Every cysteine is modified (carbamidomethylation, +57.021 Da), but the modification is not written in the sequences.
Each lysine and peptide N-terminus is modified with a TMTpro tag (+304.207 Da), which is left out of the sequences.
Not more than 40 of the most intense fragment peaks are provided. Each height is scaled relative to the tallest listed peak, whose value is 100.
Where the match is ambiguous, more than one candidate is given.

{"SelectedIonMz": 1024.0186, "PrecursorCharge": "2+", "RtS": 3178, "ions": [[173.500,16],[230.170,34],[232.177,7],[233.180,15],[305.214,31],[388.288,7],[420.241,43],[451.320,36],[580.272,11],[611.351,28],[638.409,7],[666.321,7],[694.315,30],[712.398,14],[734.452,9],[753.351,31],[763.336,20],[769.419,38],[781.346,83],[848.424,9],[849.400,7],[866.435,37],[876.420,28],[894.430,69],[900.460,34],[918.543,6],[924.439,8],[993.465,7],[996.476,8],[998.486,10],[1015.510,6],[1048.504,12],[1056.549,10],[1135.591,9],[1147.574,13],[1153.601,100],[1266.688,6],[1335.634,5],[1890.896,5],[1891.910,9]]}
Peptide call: DCNSLPGVMGTCK (0.99)
Molecular formula: C72[13C]14H145N19[15N]4O27S3
Mass error: +1.6 ppm
Explained intensity: 81%
Bonds covered: 12 of 12
Measured neutral mass: 2046.023 Da
What each peak is: 305.214 cleaved tag, 420.241 b1, 451.320 y1, 580.272 b2, 611.351 y2, 666.321 a3, 694.315 b3, 712.398 y3, 753.351 a4, 763.336 b4-H2O, 769.419 y4, 781.346 b4, 866.435 a5, 876.420 b5-H2O, 894.430 b5, 900.460 y5, 1015.510 precursor-NH3++, 1048.504 b7, 1056.549 y7, 1135.591 y8-H2O, 1147.574 b8, 1153.601 y8, 1266.688 y9, 1335.634 b10

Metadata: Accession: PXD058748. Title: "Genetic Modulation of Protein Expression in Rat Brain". The biological material was derived from Rattus norvegicus. The sample: material: whole brain. Peptides were produced with trypsin as the protease. Peptides were fragmented with HCD and the spectra were recorded on Orbitrap Fusion.